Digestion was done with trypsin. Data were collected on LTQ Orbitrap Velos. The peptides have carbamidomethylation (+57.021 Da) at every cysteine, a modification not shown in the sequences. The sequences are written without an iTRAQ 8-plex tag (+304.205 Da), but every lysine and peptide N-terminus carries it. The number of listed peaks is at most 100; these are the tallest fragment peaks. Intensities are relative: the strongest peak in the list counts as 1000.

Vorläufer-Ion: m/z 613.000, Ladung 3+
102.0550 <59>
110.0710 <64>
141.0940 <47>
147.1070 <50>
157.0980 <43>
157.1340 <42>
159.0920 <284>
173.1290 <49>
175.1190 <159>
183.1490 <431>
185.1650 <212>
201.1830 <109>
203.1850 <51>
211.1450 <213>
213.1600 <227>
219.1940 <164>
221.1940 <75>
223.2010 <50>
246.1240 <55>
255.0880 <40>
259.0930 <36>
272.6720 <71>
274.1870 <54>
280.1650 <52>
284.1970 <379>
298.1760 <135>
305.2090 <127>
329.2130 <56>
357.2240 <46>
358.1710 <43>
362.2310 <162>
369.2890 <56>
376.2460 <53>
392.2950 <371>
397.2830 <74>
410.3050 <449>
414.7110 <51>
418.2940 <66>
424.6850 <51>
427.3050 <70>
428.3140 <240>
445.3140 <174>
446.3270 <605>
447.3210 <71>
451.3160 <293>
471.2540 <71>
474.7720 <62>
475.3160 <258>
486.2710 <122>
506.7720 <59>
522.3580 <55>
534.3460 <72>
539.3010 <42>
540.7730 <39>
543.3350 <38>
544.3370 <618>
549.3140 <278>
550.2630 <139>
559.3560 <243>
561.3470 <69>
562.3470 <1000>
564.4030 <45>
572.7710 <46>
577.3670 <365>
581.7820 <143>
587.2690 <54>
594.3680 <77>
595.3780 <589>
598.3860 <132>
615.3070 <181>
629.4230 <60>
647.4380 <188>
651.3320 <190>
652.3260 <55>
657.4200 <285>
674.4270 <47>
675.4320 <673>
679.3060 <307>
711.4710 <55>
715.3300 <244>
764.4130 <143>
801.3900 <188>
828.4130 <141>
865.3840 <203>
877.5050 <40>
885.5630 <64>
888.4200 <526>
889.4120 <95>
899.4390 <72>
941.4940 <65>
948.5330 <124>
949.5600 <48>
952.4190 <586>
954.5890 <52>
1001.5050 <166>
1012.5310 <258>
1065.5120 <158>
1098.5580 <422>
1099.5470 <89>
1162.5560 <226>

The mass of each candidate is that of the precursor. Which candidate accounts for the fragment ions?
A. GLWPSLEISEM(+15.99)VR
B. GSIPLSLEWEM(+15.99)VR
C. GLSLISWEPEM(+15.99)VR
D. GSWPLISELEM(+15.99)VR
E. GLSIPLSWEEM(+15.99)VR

E; GLSIPLSWEEM(+15.99)VR.

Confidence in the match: almost certain
Annotation:
b3	562.3470
b4	675.4320
b3-H2O	544.3370
y7	952.4190
y7-CH4SO	888.4200
y9-CH4SO	1098.5580
y5	679.3060
b4-H2O	657.4200
imm. W	159.0920
b2	475.3160
y9	1162.5560
y6	865.3840
y6-CH4SO	801.3900
a4	647.4380
y5-CH4SO	615.3070
y8-CH4SO	1001.5050
b1	362.2310
y1	175.1190
y8	1065.5120
y9(2+)	581.7820
y4	550.2630
internal-SIP	298.1760
tag ion	305.2090
a3	534.3460
a2	447.3210
b6	885.5630
imm. E	102.0550
y2	274.1870
b7-H2O	954.5890
internal-SIP-H2O	280.1650
y6-NH3(2+)	424.6850
y3-CH4SO	357.2240
y9-H2O(2+)	572.7710